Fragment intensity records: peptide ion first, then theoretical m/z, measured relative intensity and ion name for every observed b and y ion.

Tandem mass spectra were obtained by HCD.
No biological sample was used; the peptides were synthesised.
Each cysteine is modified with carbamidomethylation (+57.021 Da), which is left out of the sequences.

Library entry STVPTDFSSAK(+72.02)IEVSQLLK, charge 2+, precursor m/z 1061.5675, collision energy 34
- 147.113 (38.5) y1
- 189.087 (34.4) b2
- 260.197 (35.7) y2
- 373.281 (18.6) y3
- 385.208 (8.1) b4
- 501.340 (24.2) y4
- 588.372 (100.0) y5
- 687.440 (49.0) y6
- 816.483 (100.0) y7
- 917.993 (15.4) y16++
- 929.567 (79.5) y8
- 1129.683 (61.4) y9
- 1200.720 (48.9) y10
- 1287.752 (54.4) y11
- 1374.784 (76.8) y12
- 1521.852 (27.1) y13
- 1636.879 (26.7) y14
- 1737.927 (19.3) y15
- 1834.980 (22.7) y16

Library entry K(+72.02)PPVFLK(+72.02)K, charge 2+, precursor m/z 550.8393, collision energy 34
- 147.113 (25.5) y1
- 298.176 (21.9) b2
- 347.229 (26.3) y2
- 395.229 (4.5) b3
- 402.255 (21.1) y6++
- 450.781 (80.9) y7++
- 460.313 (11.8) y3
- 494.297 (4.5) b4
- 607.381 (29.1) y4
- 706.450 (11.0) y5
- 754.450 (10.0) b6
- 803.503 (100.0) y6
- 900.555 (41.2) y7

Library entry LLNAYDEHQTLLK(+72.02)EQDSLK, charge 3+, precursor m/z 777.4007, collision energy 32
- 147.113 (100.0) y1
- 227.175 (69.3) b2
- 260.197 (38.4) y2
- 295.661 (1.9) y5++
- 341.218 (31.8) b3
- 347.229 (42.6) y3
- 412.255 (16.4) b4
- 460.240 (11.0) y7++
- 478.727 (2.8) b8++
- 516.782 (7.5) y8++
- 590.314 (17.5) y5
- 593.280 (12.7) b10++
- 690.346 (19.8) b6
- 706.364 (1.1) b12++
- 719.357 (40.6) y6
- 819.388 (39.4) b7
- 820.928 (18.1) y13++
- 919.473 (23.2) y7
- 959.973 (18.3) y15++
- 992.487 (7.6) b16++
- 995.492 (8.0) y16++
- 1032.557 (18.6) y8
- 1052.513 (74.0) y17++
- 1084.506 (7.0) b9
- 1109.055 (4.5) y18++
- 1145.641 (17.3) y9
- 1185.553 (8.3) b10
- 1246.689 (9.7) y10
- 1298.638 (3.1) b11
- 1374.747 (28.2) y11

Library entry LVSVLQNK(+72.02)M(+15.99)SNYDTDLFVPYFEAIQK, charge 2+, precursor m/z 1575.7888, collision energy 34
- 213.160 (19.7) b2
- 275.171 (12.2) y2
- 388.255 (14.8) y3
- 459.293 (29.9) y4
- 588.335 (17.5) y5
- 735.404 (20.5) y6
- 995.520 (100.0) y8
- 1094.588 (15.1) y9

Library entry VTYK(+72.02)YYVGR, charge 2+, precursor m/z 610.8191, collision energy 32
- 175.119 (81.2) y1
- 201.123 (78.6) b2
- 232.140 (22.3) y2
- 331.209 (27.1) y3
- 364.187 (25.3) b3
- 429.229 (8.7) y6++
- 494.272 (30.9) y4
- 495.253 (12.8) b7++
- 510.761 (10.2) y7++
- 564.303 (4.1) b4
- 657.336 (100.0) y5
- 857.452 (51.6) y6
- 1020.515 (49.5) y7
- 1121.563 (13.8) y8

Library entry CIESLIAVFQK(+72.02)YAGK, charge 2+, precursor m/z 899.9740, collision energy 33
- 147.113 (8.6) y1
- 204.134 (20.0) y2
- 275.171 (21.5) y3
- 438.235 (44.7) y4
- 603.281 (4.0) b5
- 638.351 (41.6) y5
- 766.409 (25.5) y6
- 913.478 (80.0) y7
- 1012.546 (54.2) y8
- 1083.583 (100.0) y9
- 1196.667 (73.9) y10
- 1309.751 (14.8) y11
- 1396.783 (26.1) y12
- 1525.826 (23.9) y13

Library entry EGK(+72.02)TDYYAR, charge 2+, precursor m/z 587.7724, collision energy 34
- 175.119 (22.4) y1
- 187.071 (1.4) b2
- 246.156 (16.7) y2
- 387.187 (15.1) b3
- 409.219 (24.3) y3
- 494.740 (3.9) y7++
- 572.283 (51.9) y4
- 687.310 (55.4) y5
- 788.357 (100.0) y6
- 988.473 (7.1) y7
- 1045.495 (4.9) y8

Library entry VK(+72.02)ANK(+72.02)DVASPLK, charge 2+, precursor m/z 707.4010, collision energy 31
- 147.113 (22.9) y1
- 260.197 (4.4) y2
- 300.192 (71.0) b2
- 357.250 (44.0) y3
- 371.229 (16.4) b3
- 444.282 (23.4) y4
- 450.245 (6.2) b7++
- 465.269 (0.3) y8++
- 485.272 (6.2) b4
- 485.764 (1.7) b8++
- 515.319 (13.5) y5
- 614.387 (13.8) y6
- 657.867 (22.9) y11++
- 685.388 (10.0) b5
- 729.414 (15.4) y7
- 899.483 (2.0) b7
- 929.530 (14.1) y8
- 1043.573 (41.6) y9
- 1057.552 (2.2) b9
- 1114.610 (100.0) y10
- 1267.689 (0.4) b11
- 1314.726 (3.0) y11

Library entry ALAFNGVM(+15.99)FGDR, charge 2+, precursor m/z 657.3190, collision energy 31
- 175.119 (67.7) y1
- 185.128 (100.0) b2
- 256.166 (59.6) b3
- 290.146 (5.8) y2
- 347.167 (15.9) y3
- 399.184 (2.7) y7++
- 403.234 (3.5) b4
- 456.206 (7.2) y8++
- 494.236 (21.1) y4
- 529.740 (4.6) y9++
- 641.271 (24.6) y5
- 673.367 (0.8) b7
- 740.340 (9.0) y6
- 797.361 (19.6) y7
- 820.402 (3.5) b8
- 911.404 (29.9) y8
- 967.471 (2.2) b9
- 1058.472 (17.0) y9
- 1129.510 (21.4) y10